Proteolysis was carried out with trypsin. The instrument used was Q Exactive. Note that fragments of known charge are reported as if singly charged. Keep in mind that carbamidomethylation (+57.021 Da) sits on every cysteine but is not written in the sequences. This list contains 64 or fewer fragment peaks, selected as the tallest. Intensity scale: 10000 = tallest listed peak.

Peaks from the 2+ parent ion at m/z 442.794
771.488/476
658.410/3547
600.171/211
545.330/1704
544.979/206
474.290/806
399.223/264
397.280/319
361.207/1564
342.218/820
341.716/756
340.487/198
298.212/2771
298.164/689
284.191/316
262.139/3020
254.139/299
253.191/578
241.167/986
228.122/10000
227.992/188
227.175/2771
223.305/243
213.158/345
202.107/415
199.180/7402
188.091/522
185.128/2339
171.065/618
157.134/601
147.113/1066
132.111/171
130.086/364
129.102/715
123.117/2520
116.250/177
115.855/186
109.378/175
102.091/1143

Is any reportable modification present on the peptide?
Yes, it carries deamidation on N7.

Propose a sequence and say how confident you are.
LLLALVN(+0.98)K
Posterior probability: 99%

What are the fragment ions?
a(2) at 199.180, y(6) at 658.410, y(2) at 262.139, b(2) at 227.175, internal LLA at 298.212, internal LA at 185.128, y(5) at 545.330, y(3) at 361.207, y(1) at 147.113, y(4) at 474.290, y(1)-18 at 129.102, internal LA-28 at 157.134, y(7) at 771.488, y(1)-17 at 130.086, internal LV at 213.158, internal LALV at 397.280, internal ALVN(+0.98) at 399.223

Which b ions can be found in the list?
b2.

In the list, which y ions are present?
y1, y2, y3, y4, y5, y6 and y7.

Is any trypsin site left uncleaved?
Zero.